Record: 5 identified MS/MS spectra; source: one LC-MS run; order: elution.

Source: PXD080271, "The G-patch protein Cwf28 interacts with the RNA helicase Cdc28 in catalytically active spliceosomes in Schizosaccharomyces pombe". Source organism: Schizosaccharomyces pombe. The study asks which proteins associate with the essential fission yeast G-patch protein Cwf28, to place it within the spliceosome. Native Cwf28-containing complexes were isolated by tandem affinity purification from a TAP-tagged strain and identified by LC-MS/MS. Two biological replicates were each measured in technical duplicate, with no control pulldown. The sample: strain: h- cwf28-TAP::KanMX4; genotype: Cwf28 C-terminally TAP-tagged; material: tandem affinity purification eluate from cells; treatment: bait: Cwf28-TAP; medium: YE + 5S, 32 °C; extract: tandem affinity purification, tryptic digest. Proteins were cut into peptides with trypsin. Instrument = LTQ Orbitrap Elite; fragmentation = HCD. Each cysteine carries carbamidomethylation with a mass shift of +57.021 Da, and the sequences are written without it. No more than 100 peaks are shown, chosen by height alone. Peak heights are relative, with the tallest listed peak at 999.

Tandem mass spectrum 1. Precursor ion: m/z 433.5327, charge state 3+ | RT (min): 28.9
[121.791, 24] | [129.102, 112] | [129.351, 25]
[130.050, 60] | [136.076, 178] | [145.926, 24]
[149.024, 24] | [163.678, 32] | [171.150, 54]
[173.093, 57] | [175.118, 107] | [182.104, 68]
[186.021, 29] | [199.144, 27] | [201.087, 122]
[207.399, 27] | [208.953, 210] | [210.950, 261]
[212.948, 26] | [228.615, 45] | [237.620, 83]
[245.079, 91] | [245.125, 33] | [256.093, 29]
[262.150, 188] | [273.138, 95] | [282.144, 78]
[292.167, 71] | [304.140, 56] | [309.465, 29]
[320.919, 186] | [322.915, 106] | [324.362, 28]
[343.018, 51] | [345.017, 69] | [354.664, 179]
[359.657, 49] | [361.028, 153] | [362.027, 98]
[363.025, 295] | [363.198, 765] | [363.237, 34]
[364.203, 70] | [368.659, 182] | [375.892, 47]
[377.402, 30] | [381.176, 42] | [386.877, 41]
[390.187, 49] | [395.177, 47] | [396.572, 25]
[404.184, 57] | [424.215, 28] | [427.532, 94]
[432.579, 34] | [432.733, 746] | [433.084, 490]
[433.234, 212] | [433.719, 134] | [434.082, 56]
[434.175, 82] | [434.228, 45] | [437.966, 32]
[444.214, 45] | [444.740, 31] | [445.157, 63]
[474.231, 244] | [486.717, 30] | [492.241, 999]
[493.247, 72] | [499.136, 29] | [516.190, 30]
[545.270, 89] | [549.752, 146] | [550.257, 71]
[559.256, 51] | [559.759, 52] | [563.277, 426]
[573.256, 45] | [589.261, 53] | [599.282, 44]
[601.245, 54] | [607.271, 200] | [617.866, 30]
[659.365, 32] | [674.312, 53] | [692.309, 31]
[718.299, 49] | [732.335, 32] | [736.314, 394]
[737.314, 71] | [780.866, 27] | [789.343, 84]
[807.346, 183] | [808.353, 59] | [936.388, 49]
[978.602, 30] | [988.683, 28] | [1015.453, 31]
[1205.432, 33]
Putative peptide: YKAEDEAETSR (prob. 99%)
Mods: none; Cleavages seen: 9 of 10
Labelled peaks: 136.076 imm Y, 173.093 AE-CO internal, 175.118 y1, 182.104 b3^2, 201.087 AE internal, 237.620 b4-H2O^2, 245.125 y2-NH3, 262.150 y2, 273.138 y5-H2O^2, 282.144 y5^2, 292.167 b2, 304.140 b5^2, 359.657 b6-H2O^2, 363.198 b3, 364.203 b3 13C, 368.659 b6^2, 395.177 b7-H2O^2, 404.184 b7^2, 427.532 precursor-H2O^3, 445.157 AEDE internal, 474.231 b4-H2O, 492.241 b4, 493.247 b4 13C, 545.270 y5-H2O, 559.256 y10-H2O^2, 559.759 y10-NH3^2, 563.277 y5, 589.261 b5-H2O, 607.271 b5, 674.312 y6-H2O, 692.309 y6, 718.299 b6-H2O, 736.314 b6, 737.314 b6 13C, 789.343 b7-H2O, 807.346 b7, 808.353 b7 13C, 936.388 b8

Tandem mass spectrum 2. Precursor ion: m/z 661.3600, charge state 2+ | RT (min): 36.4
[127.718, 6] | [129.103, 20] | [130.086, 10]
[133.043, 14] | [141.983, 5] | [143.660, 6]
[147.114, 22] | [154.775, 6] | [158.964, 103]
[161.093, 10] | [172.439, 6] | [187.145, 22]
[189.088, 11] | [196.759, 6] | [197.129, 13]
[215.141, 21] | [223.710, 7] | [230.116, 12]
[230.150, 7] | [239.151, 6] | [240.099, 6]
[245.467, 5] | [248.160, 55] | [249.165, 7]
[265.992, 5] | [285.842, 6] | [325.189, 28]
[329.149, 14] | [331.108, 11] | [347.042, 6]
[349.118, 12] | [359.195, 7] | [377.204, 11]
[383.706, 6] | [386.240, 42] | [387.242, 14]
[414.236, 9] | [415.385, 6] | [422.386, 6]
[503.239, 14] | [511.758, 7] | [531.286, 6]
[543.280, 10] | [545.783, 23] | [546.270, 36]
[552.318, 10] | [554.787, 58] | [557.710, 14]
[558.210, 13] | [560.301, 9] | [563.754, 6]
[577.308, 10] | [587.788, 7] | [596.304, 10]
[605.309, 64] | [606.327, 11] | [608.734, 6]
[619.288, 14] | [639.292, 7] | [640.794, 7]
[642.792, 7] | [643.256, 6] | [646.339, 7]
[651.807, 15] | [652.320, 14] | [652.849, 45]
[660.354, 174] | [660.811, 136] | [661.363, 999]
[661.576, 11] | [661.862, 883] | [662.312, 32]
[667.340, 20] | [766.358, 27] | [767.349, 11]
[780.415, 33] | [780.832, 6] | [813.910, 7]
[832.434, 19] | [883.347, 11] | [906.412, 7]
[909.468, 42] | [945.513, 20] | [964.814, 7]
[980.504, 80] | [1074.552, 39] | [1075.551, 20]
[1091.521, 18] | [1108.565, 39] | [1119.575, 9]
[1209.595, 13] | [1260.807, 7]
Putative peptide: VRYSASPALETK (prob. 90%)
Mods: none; Cleavages seen: 5 of 11
Labelled peaks: 129.103 y1-H2O, 130.086 y1-NH3, 147.114 y1, 230.150 y2-H2O, 239.151 b2-NH3, 248.160 y2, 249.165 y2 13C, 359.195 y3-H2O, 377.204 y3, 577.308 b5, 646.339 b6-H2O, 652.849 precursor-NH3^2, 661.363 precursor^2, 661.862 precursor^2 13C, 832.434 b8, 945.513 b9, 1074.552 b10, 1075.551 b10 13C

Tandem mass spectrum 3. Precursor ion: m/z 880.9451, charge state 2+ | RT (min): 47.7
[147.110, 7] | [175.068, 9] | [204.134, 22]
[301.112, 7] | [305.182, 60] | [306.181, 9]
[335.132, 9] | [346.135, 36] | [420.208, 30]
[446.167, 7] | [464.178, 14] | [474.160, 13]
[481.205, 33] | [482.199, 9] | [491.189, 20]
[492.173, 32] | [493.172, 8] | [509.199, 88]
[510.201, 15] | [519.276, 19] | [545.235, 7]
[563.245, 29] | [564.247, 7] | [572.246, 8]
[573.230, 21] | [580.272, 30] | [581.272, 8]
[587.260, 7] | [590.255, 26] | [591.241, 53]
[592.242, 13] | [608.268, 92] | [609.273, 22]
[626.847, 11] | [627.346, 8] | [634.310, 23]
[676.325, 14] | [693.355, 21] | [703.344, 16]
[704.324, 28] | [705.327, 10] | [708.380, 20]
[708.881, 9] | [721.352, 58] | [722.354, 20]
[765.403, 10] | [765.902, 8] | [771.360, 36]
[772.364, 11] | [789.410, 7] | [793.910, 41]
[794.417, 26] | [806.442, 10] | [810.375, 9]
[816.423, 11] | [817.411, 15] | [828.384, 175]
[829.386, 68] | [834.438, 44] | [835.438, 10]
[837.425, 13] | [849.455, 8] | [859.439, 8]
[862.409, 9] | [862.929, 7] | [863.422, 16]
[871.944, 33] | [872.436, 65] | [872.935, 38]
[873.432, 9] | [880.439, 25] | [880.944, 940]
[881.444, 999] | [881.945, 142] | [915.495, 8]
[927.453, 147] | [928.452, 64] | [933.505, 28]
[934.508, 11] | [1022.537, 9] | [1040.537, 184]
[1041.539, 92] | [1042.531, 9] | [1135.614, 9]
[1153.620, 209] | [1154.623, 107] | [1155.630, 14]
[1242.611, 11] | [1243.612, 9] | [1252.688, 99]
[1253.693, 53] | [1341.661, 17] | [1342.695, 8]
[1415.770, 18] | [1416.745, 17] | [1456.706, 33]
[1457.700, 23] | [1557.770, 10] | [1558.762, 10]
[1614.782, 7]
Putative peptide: SSGNYVIIVGHDVDTGK (prob. 99%)
Mods: none; Cleavages seen: 16 of 16
Labelled peaks: 204.134 y2, 305.182 y3, 346.135 b4, 420.208 y4, 481.205 a5, 491.189 b5-H2O, 492.173 b5-NH3, 493.172 b5-NH3 13C, 509.199 b5, 510.201 b5 13C, 519.276 y5, 580.272 a6, 581.272 a6 13C, 590.255 b6-H2O, 591.241 b6-NH3, 592.242 b6-NH3 13C, 608.268 b6, 609.273 b6 13C, 626.847 y12^2, 627.346 y12^2 13C, 634.310 y6, 693.355 a7, 703.344 b7-H2O, 704.324 b7-NH3, 705.327 b7-NH3 13C, 708.380 y13^2, 708.881 y13^2 13C, 721.352 b7, 722.354 b7 13C, 765.403 y14^2, 765.902 y14^2 13C, 771.360 y7, 772.364 y7 13C, 793.910 y15^2, 794.417 y15^2 13C, 806.442 a8, 810.375 y8-H2O, 816.423 b8-H2O, 817.411 b8-NH3, 828.384 y8, 829.386 y8 13C, 834.438 b8, 835.438 b8 13C, 837.425 y16^2, 871.944 precursor-H2O^2, 872.436 precursor-NH3^2, 872.935 precursor-NH3^2 13C, 873.432 precursor-NH3^2 13C2, 880.944 precursor^2, 881.444 precursor^2 13C, 881.945 precursor^2 13C2, 915.495 b9-H2O, 927.453 y9, 928.452 y9 13C, 933.505 b9, 934.508 b9 13C, 1040.537 y10, 1041.539 y10 13C, 1135.614 y11-H2O, 1153.620 y11, 1154.623 y11 13C, 1155.630 y11 13C2, 1242.611 b12, 1243.612 b12 13C, 1252.688 y12, 1253.693 y12 13C, 1456.706 b14, 1457.700 b14 13C, 1614.782 b16

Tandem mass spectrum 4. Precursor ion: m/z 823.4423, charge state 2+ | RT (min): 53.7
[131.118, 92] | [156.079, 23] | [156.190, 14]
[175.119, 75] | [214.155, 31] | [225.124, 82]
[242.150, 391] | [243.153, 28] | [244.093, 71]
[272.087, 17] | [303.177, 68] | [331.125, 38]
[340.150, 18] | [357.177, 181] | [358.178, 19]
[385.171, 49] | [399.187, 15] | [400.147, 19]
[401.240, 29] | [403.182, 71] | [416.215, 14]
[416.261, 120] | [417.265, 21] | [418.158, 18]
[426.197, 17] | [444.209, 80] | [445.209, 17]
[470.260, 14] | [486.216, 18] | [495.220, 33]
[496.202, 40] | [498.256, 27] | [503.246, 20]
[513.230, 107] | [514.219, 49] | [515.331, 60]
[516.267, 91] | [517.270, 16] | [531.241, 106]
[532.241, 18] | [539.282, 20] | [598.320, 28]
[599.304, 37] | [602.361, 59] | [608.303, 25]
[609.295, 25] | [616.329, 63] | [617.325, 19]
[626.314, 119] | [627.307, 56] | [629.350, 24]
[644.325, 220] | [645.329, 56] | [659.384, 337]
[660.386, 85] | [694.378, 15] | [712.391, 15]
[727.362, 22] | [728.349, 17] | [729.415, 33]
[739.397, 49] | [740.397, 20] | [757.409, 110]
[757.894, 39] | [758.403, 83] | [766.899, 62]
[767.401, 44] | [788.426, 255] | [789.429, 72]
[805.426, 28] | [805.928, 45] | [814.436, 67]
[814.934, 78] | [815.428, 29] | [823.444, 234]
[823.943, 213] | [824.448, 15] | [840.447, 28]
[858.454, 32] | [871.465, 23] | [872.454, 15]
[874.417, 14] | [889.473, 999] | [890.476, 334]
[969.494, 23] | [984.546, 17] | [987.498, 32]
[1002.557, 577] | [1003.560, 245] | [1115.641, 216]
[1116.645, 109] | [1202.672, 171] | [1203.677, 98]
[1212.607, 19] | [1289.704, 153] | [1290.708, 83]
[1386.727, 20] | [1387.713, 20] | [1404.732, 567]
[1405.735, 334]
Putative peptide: IQDSSLITEGSVLQR (prob. 99%)
Mods: none; Cleavages seen: 14 of 14
Labelled peaks: 175.119 y1, 214.155 a2, 225.124 b2-NH3, 242.150 b2, 243.153 b2 13C, 244.093 QD internal, 303.177 y2, 331.125 QDS internal, 340.150 b3-NH3, 357.177 b3, 358.178 b3 13C, 401.240 SSLI internal, 403.182 DSSL internal, 416.215 a4, 416.261 y3, 417.265 y3 13C, 418.158 QDSS internal, 426.197 b4-H2O, 444.209 b4, 445.209 b4 13C, 503.246 a5, 513.230 b5-H2O, 514.219 b5-NH3, 515.331 y4, 531.241 b5, 532.241 b5 13C, 602.361 y5, 616.329 a6, 626.314 b6-H2O, 644.325 b6, 645.329 b6 13C, 659.384 y6, 660.386 y6 13C, 729.415 a7, 739.397 b7-H2O, 740.397 b7-H2O 13C, 757.409 b7, 757.894 y14-H2O^2, 766.899 y14^2, 767.401 y14^2 13C, 788.426 y7, 789.429 y7 13C, 814.436 precursor-H2O^2, 814.934 precursor-NH3^2, 815.428 precursor-NH3^2 13C, 823.444 precursor^2, 823.943 precursor^2 13C, 824.448 precursor^2 13C2, 840.447 b8-H2O, 858.454 b8, 871.465 y8-H2O, 872.454 y8-NH3, 889.473 y8, 890.476 y8 13C, 969.494 b9-H2O, 984.546 y9-H2O, 987.498 b9, 1002.557 y9, 1003.560 y9 13C, 1115.641 y10, 1116.645 y10 13C, 1202.672 y11, 1203.677 y11 13C, 1212.607 b12-H2O, 1289.704 y12, 1290.708 y12 13C, 1386.727 y13-H2O, 1387.713 y13-NH3, 1404.732 y13, 1405.735 y13 13C

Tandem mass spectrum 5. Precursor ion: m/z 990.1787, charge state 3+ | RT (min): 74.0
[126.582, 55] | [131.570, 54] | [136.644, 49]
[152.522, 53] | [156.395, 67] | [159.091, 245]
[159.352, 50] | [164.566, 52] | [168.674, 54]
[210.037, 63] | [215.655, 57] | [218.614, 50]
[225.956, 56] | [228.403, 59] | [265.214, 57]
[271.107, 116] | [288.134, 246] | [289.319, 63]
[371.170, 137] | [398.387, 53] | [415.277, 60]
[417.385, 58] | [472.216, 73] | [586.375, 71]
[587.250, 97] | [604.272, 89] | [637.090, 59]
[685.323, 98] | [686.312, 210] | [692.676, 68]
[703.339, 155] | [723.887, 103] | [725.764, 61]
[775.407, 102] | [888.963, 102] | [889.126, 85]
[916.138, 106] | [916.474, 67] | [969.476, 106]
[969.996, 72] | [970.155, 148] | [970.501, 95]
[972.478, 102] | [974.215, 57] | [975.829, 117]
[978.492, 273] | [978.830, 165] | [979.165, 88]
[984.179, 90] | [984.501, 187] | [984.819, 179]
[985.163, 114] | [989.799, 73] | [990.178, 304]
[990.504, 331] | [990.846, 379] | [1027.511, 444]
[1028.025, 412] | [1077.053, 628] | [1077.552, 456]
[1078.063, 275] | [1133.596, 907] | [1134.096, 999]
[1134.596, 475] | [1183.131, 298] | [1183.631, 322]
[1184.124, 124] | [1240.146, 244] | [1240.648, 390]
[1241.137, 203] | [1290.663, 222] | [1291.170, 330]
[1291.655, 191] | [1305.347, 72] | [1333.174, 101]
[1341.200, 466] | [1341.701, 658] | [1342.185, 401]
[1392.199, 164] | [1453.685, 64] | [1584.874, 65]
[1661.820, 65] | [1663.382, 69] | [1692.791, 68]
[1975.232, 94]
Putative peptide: WTTTNVLVDYDTLAGGDKFGNIWLLR (prob. 90%)
Mods: none; Cleavages seen: 9 of 25
Labelled peaks: 159.091 imm W, 288.134 b2, 371.170 b3-H2O, 472.216 b4-H2O, 587.250 b5-NH3, 604.272 b5, 685.323 b6-H2O, 686.312 b6-NH3, 703.339 b6, 723.887 y13^2, 969.996 y17^2, 970.501 y17^2 13C, 984.179 precursor-H2O^3, 984.501 precursor-NH3^3, 990.178 precursor^3, 990.504 precursor^3 13C, 990.846 precursor^3 13C2, 1027.511 y18^2, 1077.053 y19^2, 1077.552 y19^2 13C, 1078.063 y19^2 13C2, 1133.596 y20^2, 1134.096 y20^2 13C, 1134.596 y20^2 13C2, 1183.131 y21^2, 1183.631 y21^2 13C, 1184.124 y21^2 13C2, 1240.146 y22^2, 1240.648 y22^2 13C, 1290.663 y23^2, 1291.170 y23^2 13C, 1341.200 y24^2, 1341.701 y24^2 13C